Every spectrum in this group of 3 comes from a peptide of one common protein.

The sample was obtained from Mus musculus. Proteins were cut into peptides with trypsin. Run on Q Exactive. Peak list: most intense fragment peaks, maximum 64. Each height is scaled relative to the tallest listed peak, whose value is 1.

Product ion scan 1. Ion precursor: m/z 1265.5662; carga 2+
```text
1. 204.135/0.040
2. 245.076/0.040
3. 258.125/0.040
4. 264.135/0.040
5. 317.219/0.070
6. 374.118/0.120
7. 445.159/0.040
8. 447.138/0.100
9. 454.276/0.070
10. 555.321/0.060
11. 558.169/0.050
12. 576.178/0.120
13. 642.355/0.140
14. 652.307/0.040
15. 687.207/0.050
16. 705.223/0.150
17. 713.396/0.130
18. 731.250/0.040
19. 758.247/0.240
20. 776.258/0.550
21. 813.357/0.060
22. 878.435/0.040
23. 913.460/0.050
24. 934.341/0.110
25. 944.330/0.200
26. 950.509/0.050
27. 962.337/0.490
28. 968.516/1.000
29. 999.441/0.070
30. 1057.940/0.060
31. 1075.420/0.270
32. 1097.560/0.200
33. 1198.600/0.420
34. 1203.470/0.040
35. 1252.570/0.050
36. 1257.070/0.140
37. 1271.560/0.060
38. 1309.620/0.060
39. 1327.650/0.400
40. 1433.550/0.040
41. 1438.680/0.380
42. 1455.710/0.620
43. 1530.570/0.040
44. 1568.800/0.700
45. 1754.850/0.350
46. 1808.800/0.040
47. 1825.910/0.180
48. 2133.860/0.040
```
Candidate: DSEDEEAWIQETEPSAASTHLGK, probability 99%
Peak labels:
m/z 204.135: y2
m/z 245.076: int(ED)
m/z 258.125: int(AW)
m/z 317.219: y3
m/z 374.118: int(EDE)
m/z 445.159: int(DEEA)
m/z 447.138: b4
m/z 454.276: y4
m/z 555.321: y5
m/z 558.169: b5-H2O
m/z 576.178: b5
m/z 642.355: y6
m/z 687.207: b6-H2O
m/z 705.223: b6
m/z 713.396: y7
m/z 758.247: b7-H2O
m/z 776.258: b7
m/z 913.460: y17 2+
m/z 934.341: a8
m/z 944.330: b8-H2O
m/z 950.509: y10-H2O
m/z 962.337: b8
m/z 968.516: y10
m/z 1075.420: b9
m/z 1097.560: y11
m/z 1198.600: y12
m/z 1203.470: b10
m/z 1257.070: precursor-NH3 2+
m/z 1309.620: y13-H2O
m/z 1327.650: y13
m/z 1433.550: b12
m/z 1438.680: y14-NH3
m/z 1455.710: y14
m/z 1568.800: y15
m/z 1754.850: y16
m/z 1825.910: y17

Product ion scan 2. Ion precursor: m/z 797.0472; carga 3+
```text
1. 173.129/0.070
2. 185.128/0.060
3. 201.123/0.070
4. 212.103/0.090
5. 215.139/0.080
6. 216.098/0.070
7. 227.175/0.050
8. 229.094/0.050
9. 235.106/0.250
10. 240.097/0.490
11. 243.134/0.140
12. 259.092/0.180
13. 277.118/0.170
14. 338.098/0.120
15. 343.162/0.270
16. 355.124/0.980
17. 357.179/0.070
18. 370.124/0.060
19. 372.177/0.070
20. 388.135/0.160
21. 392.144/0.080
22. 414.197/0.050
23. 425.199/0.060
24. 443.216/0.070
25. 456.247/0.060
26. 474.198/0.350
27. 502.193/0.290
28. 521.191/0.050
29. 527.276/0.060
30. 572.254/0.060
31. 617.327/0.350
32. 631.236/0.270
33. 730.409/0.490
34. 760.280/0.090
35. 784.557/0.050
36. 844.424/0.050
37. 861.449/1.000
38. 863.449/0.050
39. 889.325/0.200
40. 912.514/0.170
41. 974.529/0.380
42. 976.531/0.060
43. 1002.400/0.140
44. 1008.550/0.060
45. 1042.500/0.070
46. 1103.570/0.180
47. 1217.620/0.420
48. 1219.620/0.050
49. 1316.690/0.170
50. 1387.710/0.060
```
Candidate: [Gln->pyro-Glu]-QQDFEEELAVNEIMLNNLEK, probability 99%
Peak labels:
m/z 185.128: int(LA)
m/z 212.103: a2
m/z 215.139: int(EL-CO)
m/z 229.094: int(NN)
m/z 240.097: b2
m/z 243.134: int(EL)
m/z 259.092: int(EE)
m/z 277.118: int(FE)
m/z 338.098: b3-NH3
m/z 343.162: int(VNE)
m/z 355.124: b3
m/z 357.179: int(NEI)
m/z 370.124: int(EEE-H2O)
m/z 372.177: int(EEL)
m/z 388.135: int(EEE)
m/z 392.144: int(DFE)
m/z 414.197: int(AVNE)
m/z 443.216: int(EELA)
m/z 456.247: int(VNEI)
m/z 474.198: a4
m/z 502.193: b4
m/z 521.191: int(DFEE)
m/z 617.327: y5
m/z 631.236: b5
m/z 730.409: y6
m/z 760.280: b6
m/z 844.424: y7-NH3
m/z 861.449: y7
m/z 889.325: b7
m/z 974.529: y8
m/z 1002.400: b8
m/z 1103.570: y9
m/z 1217.620: y10
m/z 1316.690: y11
m/z 1387.710: y12

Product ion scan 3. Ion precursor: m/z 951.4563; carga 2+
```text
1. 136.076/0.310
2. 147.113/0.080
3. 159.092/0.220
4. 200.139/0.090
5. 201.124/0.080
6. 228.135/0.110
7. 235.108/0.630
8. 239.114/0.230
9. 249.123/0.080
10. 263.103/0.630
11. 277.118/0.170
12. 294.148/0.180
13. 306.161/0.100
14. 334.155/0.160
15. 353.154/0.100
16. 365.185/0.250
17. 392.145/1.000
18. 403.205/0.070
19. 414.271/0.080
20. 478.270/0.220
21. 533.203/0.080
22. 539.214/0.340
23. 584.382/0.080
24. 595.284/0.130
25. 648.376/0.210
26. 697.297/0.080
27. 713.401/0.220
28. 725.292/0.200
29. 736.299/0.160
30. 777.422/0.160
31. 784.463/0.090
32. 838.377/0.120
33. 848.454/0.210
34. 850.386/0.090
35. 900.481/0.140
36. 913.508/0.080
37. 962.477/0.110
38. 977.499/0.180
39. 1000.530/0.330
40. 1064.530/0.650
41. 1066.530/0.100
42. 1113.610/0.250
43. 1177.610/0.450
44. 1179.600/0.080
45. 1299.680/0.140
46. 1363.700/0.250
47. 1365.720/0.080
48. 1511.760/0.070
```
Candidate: DFEFWLSEAEGLLAM[Oxidation]K, probability 99%
Peak labels:
m/z 147.113: y1
m/z 159.092: Imm-W
m/z 201.124: int(LS)
m/z 235.108: a2
m/z 249.123: int(FE-CO)
m/z 263.103: b2
m/z 277.118: int(FE)
m/z 294.148: y2
m/z 306.161: int(FW-CO)
m/z 334.155: int(FW)
m/z 365.185: y3
m/z 392.145: b3
m/z 414.271: y4-CH4SO
m/z 478.270: y4
m/z 539.214: b4
m/z 648.376: y6
m/z 697.297: a5
m/z 725.292: b5
m/z 777.422: y7
m/z 838.377: b6
m/z 848.454: y8
m/z 977.499: y9
m/z 1000.530: y10-CH4SO
m/z 1064.530: y10
m/z 1113.610: y11-CH4SO
m/z 1177.610: y11
m/z 1363.700: y12

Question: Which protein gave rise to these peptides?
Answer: Spectrin alpha chain, erythrocytic 1 (Spta1, P08032).